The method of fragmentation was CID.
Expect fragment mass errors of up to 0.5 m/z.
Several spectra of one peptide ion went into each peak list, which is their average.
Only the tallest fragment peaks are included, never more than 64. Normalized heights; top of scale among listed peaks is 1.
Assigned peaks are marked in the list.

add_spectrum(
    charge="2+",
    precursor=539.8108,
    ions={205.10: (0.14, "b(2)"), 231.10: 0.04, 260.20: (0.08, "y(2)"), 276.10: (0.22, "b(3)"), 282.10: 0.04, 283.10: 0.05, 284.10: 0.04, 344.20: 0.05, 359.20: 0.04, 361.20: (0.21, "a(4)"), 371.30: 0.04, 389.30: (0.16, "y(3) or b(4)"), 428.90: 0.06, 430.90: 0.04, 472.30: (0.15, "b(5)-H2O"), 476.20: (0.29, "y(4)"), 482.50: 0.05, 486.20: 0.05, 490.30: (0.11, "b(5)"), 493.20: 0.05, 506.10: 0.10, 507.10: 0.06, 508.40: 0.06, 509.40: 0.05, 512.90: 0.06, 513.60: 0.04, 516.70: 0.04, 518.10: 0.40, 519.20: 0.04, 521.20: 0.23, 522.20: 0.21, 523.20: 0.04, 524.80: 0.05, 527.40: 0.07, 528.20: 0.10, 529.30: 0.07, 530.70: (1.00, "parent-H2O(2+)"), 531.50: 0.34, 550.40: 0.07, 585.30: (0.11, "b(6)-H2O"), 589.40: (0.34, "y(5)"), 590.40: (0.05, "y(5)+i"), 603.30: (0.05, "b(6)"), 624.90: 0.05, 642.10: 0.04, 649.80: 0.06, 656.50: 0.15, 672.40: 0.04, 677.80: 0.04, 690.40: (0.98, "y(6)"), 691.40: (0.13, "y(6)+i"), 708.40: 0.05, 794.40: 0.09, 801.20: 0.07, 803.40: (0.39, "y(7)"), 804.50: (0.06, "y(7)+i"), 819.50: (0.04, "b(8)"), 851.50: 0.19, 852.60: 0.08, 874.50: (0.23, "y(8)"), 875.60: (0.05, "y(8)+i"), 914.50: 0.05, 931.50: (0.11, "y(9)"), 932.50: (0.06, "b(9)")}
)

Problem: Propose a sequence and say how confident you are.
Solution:
1. FGALTISELK: 0.99

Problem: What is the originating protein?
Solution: Nucleoporin nup120 (nup120, O43044), residues 458 to 467.